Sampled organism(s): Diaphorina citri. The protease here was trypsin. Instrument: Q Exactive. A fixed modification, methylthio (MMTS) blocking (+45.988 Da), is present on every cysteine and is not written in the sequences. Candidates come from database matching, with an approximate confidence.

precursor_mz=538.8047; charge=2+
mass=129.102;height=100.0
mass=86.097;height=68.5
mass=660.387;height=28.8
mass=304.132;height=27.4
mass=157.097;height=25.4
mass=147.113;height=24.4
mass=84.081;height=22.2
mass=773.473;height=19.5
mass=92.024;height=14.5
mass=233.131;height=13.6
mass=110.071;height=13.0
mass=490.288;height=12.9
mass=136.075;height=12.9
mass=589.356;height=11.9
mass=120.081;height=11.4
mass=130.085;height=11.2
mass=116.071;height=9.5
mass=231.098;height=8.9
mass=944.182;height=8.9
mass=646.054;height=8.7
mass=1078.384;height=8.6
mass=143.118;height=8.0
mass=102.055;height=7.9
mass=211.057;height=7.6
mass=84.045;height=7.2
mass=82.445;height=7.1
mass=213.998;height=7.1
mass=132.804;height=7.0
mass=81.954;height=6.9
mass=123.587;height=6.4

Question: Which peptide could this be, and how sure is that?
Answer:
* GVM(+15.99)LAVETIK (prob. 99%)

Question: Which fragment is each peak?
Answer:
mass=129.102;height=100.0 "a2"
mass=86.097;height=68.5 "immonium L/I"
mass=660.387;height=28.8 "y6"
mass=304.132;height=27.4 "b3"
mass=157.097;height=25.4 "b2"
mass=147.113;height=24.4 "y1"
mass=84.081;height=22.2 "immonium K-NH3"
mass=773.473;height=19.5 "y7"
mass=92.024;height=14.5 "unassigned"
mass=233.131;height=13.6 "unassigned"
mass=110.071;height=13.0 "unassigned"
mass=490.288;height=12.9 "y4"
mass=136.075;height=12.9 "unassigned"
mass=589.356;height=11.9 "y5"
mass=120.081;height=11.4 "unassigned"
mass=130.085;height=11.2 "y1-NH3"
mass=116.071;height=9.5 "unassigned"
mass=231.098;height=8.9 "int ET"
mass=944.182;height=8.9 "unassigned"
mass=646.054;height=8.7 "unassigned"
mass=1078.384;height=8.6 "unassigned"
mass=143.118;height=8.0 "unassigned"
mass=102.055;height=7.9 "immonium E"
mass=211.057;height=7.6 "unassigned"
mass=84.045;height=7.2 "immonium E-H2O"
mass=82.445;height=7.1 "unassigned"
mass=213.998;height=7.1 "unassigned"
mass=132.804;height=7.0 "unassigned"
mass=81.954;height=6.9 "unassigned"
mass=123.587;height=6.4 "unassigned"

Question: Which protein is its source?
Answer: Heat shock protein 60A (LOC103509285, A0A3Q0IYG9), residues 138 to 147; number of other genes with the same peptide: 1.

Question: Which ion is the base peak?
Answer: Ion a2 is the peak at m/z 129.102: the first 2 residues (GV), charge 1+, minus CO.

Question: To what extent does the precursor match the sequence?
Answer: Theoretical m/z = 538.8046, thus error = +0.1 ppm.